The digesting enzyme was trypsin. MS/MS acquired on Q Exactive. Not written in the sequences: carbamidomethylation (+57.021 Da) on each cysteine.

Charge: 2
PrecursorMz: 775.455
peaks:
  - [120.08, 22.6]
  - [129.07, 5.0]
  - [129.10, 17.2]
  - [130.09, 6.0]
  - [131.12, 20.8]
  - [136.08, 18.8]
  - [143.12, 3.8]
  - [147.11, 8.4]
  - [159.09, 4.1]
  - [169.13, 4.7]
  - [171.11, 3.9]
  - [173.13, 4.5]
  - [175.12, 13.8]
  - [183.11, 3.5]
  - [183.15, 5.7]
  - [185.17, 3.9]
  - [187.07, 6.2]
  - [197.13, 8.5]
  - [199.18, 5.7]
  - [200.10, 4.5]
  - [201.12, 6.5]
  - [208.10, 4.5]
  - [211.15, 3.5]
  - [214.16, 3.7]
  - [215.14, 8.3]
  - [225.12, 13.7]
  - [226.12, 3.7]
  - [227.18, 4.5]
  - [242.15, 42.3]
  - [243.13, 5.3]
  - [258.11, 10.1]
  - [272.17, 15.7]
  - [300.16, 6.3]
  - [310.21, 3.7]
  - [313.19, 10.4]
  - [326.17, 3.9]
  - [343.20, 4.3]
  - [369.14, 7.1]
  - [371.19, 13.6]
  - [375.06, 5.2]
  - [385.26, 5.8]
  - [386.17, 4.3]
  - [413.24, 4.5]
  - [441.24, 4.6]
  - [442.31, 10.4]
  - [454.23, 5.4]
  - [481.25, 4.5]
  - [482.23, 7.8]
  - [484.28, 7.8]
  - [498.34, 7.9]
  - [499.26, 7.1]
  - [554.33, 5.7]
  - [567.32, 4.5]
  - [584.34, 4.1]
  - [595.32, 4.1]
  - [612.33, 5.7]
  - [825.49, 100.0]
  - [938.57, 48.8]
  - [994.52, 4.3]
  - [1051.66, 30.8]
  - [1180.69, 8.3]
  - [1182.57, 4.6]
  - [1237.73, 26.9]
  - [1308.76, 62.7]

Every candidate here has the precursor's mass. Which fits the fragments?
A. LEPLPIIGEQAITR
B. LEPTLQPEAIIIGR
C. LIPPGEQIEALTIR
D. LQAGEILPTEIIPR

The answer is D. The counts of b and y ions that match are 2 for A, 4 for B, 2 for C and 14 for D.

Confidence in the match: 0.99
Peak identities: int. AG (129.07), y1 (175.12), int. LP-28 (183.15), int. GE (187.07), int. IL-28 (199.18), int. QA (200.10), int. LP (211.15), a2 (214.16), b2-17 (225.12), int. IL (227.18), b2 (242.15), int. AGE (258.11), y2 (272.17), int. GEI (300.16), b3 (313.19), int. AGEI (371.19), y3 (385.26), int. QAGE (386.17), y7^2 (413.24), int. LPTE (441.24), b5-18 (481.25), b5-17 (482.23), y4 (498.34), b5 (499.26), int. PTEII (554.33), y7 (825.49), y8 (938.57), y9 (1051.66), y10 (1180.69), y11 (1237.73), y12 (1308.76)